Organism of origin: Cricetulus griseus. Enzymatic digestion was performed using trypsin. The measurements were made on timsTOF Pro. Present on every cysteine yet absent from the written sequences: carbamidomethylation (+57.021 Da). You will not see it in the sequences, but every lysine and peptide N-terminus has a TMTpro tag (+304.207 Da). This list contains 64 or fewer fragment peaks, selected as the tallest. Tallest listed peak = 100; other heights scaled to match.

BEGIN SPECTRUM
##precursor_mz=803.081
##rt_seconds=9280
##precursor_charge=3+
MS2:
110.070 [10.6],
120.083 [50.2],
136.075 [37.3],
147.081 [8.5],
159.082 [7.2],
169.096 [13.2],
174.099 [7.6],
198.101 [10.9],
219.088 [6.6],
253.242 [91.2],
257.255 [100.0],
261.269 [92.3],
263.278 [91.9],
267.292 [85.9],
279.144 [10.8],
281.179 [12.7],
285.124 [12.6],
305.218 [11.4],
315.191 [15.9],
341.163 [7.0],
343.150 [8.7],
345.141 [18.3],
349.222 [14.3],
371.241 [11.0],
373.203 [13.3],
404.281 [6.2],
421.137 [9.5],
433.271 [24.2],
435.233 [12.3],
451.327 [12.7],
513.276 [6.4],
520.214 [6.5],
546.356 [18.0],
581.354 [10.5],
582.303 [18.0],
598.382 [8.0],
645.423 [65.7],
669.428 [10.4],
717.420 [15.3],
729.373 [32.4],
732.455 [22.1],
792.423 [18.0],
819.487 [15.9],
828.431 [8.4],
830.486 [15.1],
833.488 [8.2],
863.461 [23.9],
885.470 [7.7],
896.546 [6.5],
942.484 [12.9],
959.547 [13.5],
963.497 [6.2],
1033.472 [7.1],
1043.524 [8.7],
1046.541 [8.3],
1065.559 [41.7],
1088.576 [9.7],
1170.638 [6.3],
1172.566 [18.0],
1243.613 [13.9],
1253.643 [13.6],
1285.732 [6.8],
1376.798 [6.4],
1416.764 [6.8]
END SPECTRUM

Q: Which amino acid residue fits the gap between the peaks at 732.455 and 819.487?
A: A gap of 87.032 fits serine (S), residue mass 87.032.

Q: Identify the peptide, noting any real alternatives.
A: QLVSSMDVAETNVFFYPR 99%

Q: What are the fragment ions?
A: 120.08 imm(F) | 136.08 imm(Y) | 345.14 internal ETN | 421.14 internal SSMD | 433.27 b1 | 435.23 y3 | 546.36 b2 | 582.30 y4 | 645.42 b3 | 729.37 y5 | 732.46 b4 | 819.49 b5 | 828.43 y6 | 942.48 y7 | 1043.52 y8 | 1065.56 b7 | 1172.57 y9 | 1243.61 y10

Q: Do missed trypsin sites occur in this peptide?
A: Count: 0.